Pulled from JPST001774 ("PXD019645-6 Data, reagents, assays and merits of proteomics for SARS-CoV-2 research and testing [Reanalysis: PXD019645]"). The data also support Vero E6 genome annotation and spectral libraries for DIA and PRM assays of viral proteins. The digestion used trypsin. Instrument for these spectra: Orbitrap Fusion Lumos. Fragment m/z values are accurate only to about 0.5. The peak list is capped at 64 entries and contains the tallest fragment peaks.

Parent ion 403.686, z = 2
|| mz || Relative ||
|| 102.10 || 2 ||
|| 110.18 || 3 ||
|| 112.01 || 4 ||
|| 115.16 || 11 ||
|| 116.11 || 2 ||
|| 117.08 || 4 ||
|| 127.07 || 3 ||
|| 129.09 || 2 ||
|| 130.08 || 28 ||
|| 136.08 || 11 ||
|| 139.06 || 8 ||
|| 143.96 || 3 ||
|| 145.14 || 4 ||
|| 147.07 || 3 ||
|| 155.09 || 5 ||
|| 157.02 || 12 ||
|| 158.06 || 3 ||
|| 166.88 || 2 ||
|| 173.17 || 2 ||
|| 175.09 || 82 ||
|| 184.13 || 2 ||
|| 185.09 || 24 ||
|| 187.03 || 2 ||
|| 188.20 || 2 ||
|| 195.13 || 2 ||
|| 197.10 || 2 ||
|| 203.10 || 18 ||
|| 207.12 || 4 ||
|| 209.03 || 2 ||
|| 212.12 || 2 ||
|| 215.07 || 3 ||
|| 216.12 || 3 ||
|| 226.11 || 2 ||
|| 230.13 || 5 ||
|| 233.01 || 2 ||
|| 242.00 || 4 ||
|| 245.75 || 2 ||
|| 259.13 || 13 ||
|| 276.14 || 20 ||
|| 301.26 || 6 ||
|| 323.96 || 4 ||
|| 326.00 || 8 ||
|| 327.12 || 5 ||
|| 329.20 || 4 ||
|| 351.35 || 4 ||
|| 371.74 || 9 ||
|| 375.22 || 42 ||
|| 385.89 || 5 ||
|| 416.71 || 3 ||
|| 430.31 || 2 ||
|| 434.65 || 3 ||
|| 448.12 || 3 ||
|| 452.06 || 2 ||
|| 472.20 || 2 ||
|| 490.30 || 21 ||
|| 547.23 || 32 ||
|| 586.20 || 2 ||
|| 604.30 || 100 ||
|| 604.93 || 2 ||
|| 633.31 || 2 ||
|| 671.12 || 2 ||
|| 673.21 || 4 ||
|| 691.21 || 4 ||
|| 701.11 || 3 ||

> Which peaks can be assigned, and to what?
{"y1-H2O": 157.02, "y1 or a2": 175.09, "b2-H2O": 185.09, "b2": 203.10, "b3-H2O": 242.00, "y2-NH3": 259.13, "y2": 276.14, "y3": 375.22, "y4-H2O": 472.20, "y4": 490.30, "y5": 547.23, "y6-H2O": 586.20, "y6": 604.30}

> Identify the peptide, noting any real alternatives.
DSGGDVTR
ID confidence: near certain, 99%

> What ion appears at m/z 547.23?
The peak at m/z 547.23 is the ion y5, which here means the last 5 residues (GDVTR), charge 1+.

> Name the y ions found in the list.
y2, y3, y4, y5 and y6.